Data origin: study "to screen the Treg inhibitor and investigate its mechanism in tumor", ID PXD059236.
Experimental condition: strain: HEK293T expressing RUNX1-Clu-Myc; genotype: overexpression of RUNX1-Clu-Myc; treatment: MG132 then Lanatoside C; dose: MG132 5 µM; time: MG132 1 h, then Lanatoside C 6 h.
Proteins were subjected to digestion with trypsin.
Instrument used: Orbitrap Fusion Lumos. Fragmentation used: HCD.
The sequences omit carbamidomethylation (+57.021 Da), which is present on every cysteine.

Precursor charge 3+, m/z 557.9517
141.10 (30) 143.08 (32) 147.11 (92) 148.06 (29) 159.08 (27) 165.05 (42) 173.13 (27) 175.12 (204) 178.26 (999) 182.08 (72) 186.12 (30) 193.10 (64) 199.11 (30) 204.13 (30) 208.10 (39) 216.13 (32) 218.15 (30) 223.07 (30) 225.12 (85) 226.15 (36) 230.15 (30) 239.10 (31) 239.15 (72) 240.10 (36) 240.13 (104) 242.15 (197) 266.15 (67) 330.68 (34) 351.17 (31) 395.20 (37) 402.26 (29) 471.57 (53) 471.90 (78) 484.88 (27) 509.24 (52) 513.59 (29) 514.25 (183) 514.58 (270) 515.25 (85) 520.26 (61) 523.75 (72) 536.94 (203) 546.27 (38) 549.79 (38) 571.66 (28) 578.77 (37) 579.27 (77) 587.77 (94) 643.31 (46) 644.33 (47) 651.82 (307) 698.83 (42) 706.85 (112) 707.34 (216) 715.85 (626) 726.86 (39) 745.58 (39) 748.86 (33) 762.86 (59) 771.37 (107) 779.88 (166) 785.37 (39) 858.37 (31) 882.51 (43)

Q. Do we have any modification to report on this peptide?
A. Modifications to report: none.

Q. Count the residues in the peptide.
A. Peptide length = 13 residues.

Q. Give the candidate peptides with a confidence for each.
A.
1. IQQKQQEEEERAR, secure, 99%

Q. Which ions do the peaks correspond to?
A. 715.85: y11^2; 651.82: y10^2; 707.34: y11-NH3^2; 175.12: y1; 242.15: b2; 779.88: y12^2; 706.85: y11-H2O^2; 771.37: y6-H2O; 587.77: y9^2; 225.12: b2-NH3; 579.27: y9-NH3^2; 523.75: y8^2; 266.15: y4^2; 520.26: y12^3; 643.31: y5-NH3; 395.20: y6^2; 578.77: y9-H2O^2; 330.68: y5^2; 402.26: y3